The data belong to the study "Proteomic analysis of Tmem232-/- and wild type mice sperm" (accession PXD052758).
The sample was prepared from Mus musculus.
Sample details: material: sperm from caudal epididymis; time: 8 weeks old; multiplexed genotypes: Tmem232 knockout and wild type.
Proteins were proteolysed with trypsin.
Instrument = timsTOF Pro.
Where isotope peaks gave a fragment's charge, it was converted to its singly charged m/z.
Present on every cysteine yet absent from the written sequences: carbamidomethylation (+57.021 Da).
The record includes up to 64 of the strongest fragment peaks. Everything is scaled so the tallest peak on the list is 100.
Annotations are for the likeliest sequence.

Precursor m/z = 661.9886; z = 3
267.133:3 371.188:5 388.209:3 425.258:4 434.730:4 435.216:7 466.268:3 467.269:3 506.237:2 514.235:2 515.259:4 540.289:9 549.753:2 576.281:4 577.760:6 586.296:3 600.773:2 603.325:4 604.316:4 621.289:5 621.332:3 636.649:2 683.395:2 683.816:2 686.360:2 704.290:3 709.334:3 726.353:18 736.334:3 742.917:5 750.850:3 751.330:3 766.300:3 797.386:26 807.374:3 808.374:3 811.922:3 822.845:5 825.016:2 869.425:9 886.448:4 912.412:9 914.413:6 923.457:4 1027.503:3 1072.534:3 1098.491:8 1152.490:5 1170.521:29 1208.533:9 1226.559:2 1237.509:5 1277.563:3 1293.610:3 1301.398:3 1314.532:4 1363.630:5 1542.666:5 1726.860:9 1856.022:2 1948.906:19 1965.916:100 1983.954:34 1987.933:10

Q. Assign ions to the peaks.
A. 371.188 = b3+, 388.209 = int LHH, 425.258 = y3+, 434.730 = b7-H2O++, 435.216 = b7-NH3++, 466.268 = b4-H2O+, 540.289 = y4+, 549.753 = y9++, 576.281 = y14+++, 603.325 = b5-H2O+, 604.316 = b5-NH3+, 621.289 = b10-NH3++, 621.332 = b5+, 709.334 = y6-NH3+, 726.353 = y6+, 750.850 = y12++, 797.386 = y7+, 807.374 = y13++, 869.425 = b7-NH3+, 886.448 = b7+, 912.412 = y8+, 1072.534 = b8+, 1098.491 = y9+, 1170.521 = b9-NH3+, 1208.533 = y10-H2O+, 1226.559 = y10+, 1363.630 = y11+, 1542.666 = b13-NH3+, 1726.860 = y14+

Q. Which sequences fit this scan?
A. QELLHHQWDAADDIHR [confident, 99%]